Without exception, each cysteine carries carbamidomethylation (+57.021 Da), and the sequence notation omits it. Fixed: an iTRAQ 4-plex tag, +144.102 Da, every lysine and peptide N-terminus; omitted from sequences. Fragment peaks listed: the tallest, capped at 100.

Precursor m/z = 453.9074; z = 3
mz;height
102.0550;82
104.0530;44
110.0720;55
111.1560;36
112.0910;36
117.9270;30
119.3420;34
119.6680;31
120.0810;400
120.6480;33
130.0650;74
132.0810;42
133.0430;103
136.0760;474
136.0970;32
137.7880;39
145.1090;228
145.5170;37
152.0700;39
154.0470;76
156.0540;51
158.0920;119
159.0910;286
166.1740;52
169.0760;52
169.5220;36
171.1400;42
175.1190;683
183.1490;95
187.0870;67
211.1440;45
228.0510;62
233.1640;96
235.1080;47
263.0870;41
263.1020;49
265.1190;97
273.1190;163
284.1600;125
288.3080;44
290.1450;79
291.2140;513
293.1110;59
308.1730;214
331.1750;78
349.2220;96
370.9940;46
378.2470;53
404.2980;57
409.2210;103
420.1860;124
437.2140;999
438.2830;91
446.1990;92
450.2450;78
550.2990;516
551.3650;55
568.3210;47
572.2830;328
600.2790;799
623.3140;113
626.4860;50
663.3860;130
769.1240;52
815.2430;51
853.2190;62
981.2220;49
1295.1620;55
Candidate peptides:
- YEYPLIFDR: confident
Modifications: only the fixed ones
Elemental formula: C63[13C]3H94N13[15N]O17
Monoisotopic mass: 1358.6992 Da
Explained intensity: 64%
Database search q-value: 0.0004
Protein match: WD repeat-containing protein 64 (Wdr64, Q9D565)
Protein positions: 943-951
Species: Mus musculus
Measured neutral mass: 1358.700 Da
Residues the ladder does not order: I6-F7
Ions assigned: y1+ +R = 175.1190 | y2+ +D = 290.1450 | y4+ +IF = 550.2990 | y5+ +L = 663.3860 | b1+ +Y = 308.1730 | b2+ +E = 437.2140 | b3+ +Y = 600.2790 | y1-NH3+ = 158.0920 | y2-NH3+ = 273.1190 | y3-NH3+ = 420.1860 | a2+ = 409.2210 | a3+ = 572.2830 | int PL-CO = 183.1490 | int PL = 211.1440 | int FD-CO = 235.1080 | int FD = 263.1020 | int EY-CO = 265.1190 | int EY = 293.1110 | immonium E = 102.0550 | immonium F = 120.0810 | immonium Y = 136.0760 | intact tag = 145.1090

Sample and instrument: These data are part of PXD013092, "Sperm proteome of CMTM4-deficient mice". Sample source (organism): Mus musculus. The sample: material: sperm; itraq mix: Cmtm4 knockout and wild type. The protease here was trypsin. Data were collected on Q Exactive.